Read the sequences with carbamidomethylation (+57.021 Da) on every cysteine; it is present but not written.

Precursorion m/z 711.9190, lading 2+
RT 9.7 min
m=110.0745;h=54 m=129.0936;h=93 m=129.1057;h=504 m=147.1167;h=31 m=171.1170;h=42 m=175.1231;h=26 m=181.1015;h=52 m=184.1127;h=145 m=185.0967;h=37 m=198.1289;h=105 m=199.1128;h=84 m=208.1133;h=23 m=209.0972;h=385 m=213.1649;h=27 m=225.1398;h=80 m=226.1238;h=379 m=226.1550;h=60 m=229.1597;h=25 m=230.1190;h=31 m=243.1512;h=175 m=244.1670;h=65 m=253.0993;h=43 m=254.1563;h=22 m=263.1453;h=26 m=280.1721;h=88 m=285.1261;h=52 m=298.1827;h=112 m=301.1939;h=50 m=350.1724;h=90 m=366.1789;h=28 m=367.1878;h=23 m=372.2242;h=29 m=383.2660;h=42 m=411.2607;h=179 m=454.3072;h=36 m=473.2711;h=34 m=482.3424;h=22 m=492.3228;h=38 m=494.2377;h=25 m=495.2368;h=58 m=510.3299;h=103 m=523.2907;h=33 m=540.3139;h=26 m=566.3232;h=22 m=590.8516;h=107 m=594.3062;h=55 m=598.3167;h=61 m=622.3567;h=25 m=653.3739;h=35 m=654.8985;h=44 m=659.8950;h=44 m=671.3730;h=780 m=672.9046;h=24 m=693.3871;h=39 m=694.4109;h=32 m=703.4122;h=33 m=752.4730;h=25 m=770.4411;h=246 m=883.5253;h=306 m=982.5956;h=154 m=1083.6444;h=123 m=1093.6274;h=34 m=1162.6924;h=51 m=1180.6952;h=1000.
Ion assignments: 1180.70 -> y12, 671.37 -> y7, 883.53 -> y9, 770.44 -> y8, 411.26 -> int PTVL, 982.60 -> y10, 1083.64 -> y11, 590.85 -> y12^2, 510.33 -> int PTVLV, 244.17 -> y2, 226.16 -> y2-18, 1162.69 -> y12-18, 654.90 -> y13^2, 473.27 -> y5, 703.41 -> parent-17^2, 523.29 -> b5-17, 372.22 -> y4, 540.31 -> b5, 752.47 -> b7
Matches:
- NKPTVLVPTTAGPK - confident
Mods: none | Molecular formula: C64H111N17O19 | Error: -0.5 ppm | Matched intensity: 50% | Bond coverage: 10 of 13 | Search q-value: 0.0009 | Observed mass: 1421.823 Da | Termini: one end was not made by the enzyme

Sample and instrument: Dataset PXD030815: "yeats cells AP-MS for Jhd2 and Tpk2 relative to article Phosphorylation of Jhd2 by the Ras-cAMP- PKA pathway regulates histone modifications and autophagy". The sample originates from Saccharomyces cerevisiae. The sample: material: affinity-purified protein complexes from cell lysate; medium: YPD rich medium; time: grown to OD600 1.0; extract: anti-FLAG or IgG bead affinity purification, on-bead trypsin digest. Peptides were generated by digestion with trypsin. Acquired on Q Exactive HF with HCD.